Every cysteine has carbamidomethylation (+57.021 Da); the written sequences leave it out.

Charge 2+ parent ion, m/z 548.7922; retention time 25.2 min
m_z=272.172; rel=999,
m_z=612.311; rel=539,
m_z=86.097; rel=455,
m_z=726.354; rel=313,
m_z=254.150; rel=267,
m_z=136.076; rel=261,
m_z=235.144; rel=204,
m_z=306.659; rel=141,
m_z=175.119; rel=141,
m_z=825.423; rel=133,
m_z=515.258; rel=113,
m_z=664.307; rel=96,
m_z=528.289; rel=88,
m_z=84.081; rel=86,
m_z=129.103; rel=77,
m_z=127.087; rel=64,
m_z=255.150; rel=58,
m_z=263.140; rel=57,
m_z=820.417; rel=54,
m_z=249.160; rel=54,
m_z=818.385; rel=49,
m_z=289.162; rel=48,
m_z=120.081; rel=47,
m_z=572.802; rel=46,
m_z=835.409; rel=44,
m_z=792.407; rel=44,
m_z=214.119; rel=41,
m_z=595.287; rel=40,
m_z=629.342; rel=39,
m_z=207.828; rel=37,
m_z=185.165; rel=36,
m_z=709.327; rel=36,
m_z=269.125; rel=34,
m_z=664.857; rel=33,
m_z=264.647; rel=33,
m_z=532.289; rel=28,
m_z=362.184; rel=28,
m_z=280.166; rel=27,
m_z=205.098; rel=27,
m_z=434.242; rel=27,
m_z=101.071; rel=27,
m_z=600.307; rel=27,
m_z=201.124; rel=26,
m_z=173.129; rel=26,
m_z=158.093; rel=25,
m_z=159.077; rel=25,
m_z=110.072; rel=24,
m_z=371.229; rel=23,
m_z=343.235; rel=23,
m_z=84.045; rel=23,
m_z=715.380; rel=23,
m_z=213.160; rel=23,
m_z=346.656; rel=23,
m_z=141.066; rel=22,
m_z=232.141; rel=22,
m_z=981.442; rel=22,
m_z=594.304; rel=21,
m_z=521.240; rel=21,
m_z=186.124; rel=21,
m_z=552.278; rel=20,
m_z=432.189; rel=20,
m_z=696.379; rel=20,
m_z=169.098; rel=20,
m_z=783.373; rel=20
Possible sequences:
* ASIVNPPEGGR (99%)
Chemical formula: C46H77N15O16
Error: +2.3 ppm
Share of listed intensity explained: 47%
Backbone bonds with an ion: 8 of 10
Residues whose order the peaks leave open: A1-S2, P7-E8
Fragment annotation: 612.311 y(6); 86.097 immonium L/I; 726.354 y(7); 254.150 b(3)-H2O; 306.659 y(6)++; 175.119 y(1); 825.423 y(8); 515.258 y(5); 289.162 y(3); 214.119 int VN; 595.287 y(6)-NH3; 185.165 int IV-CO; 709.327 y(7)-NH3; 201.124 int SI; 173.129 int SI-CO; 158.093 y(1)-NH3; 159.077 b(2); 371.229 b(4); 343.235 a(4); 84.045 immonium E-H2O; 213.160 int IV; 141.066 b(2)-H2O; 232.141 y(2); 594.304 y(6)-H2O; 186.124 int VN-CO

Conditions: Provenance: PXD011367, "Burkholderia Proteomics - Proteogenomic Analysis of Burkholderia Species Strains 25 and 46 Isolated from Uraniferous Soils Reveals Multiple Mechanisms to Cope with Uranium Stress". The material is from Burkholderia sp. H5.7(2011). Sample details: strain: SRS-46; genome: SAMN08567954; material: cells; treatment: untreated (no uranium); dose: 0 µM uranium; time: 1 day; medium: 4 M medium with 0.04% yeast extract. Proteins were subjected to digestion with trypsin. Instrument | Q Exactive.